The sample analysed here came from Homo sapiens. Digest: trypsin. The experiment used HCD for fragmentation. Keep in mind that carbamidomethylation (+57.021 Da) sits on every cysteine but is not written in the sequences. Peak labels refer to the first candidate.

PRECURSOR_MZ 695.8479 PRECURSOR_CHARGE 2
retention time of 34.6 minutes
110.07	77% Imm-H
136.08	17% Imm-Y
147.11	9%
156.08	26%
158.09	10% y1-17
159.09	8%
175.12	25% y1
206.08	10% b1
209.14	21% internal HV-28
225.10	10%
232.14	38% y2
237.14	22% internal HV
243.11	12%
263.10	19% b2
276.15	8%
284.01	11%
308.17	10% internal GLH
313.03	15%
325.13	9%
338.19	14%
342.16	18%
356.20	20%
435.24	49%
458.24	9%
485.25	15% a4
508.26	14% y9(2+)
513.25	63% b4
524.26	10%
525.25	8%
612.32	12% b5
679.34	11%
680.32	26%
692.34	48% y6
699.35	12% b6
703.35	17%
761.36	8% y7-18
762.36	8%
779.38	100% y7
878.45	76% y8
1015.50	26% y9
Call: [Acetyl]-YGLHVSPAYEGR (confidence 99%)
Intensity explained: 68%
Taxon: Homo sapiens